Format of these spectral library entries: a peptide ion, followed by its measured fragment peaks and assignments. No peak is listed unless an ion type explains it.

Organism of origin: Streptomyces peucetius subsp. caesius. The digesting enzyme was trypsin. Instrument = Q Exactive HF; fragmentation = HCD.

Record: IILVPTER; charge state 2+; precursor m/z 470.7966
714.415 = 30 <y(6)>
601.331 = 12 <y(5)>
502.263 = 32 <y(4)>
485.237 = 7 <y(4)-NH3>
484.249 = 2 <y(4)-H2O>
340.260 = 9 <b(3)>
287.135 = 1 <y(2)-NH3>
251.635 = 5 <y(4)++>
227.176 = 35 <b(2)>
213.160 = 2 <int LV>
199.181 = 53 <a(2)>
199.109 = 2 <int PT>
197.129 = 2 <int VP>
185.166 = 6 <int LV-CO>
175.119 = 19 <y(1)>
171.113 = 2 <int PT-CO>
158.093 = 2 <y(1)-NH3>
112.087 = 2 <imm(R-NH3)>
102.055 = 5 <imm(E)>
86.097 = 100 <imm(L/I)>
84.045 = 8 <imm(E-H2O)>
74.061 = 3 <imm(T)>
72.081 = 13 <imm(V)>
70.066 = 13 <imm(P)>
Certainty: fairly confident

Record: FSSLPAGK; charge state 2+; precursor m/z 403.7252
659.371 = 3 <y(7)>
572.342 = 6 <y(6)>
485.308 = 3 <y(5)>
372.224 = 44 <y(4)>
354.214 = 2 <y(4)-H2O>
304.131 = 5 <b(3)-H2O>
275.173 = 3 <y(3)>
235.108 = 6 <b(2)>
226.119 = 3 <int PAG>
217.098 = 4 <b(2)-H2O>
207.113 = 27 <a(2)>
204.134 = 10 <y(2)>
201.123 = 2 <int SL>
186.124 = 3 <y(2)-H2O>
169.097 = 4 <int PA>
147.113 = 2 <y(1)>
141.103 = 5 <int PA-CO>
129.102 = 15 <y(1)-H2O>
120.081 = 100 <imm(F)>
86.097 = 24 <imm(L/I)>
84.082 = 6 <imm(K-NH3)>
70.066 = 23 <imm(P)>
60.045 = 3 <imm(S)>
Certainty: confident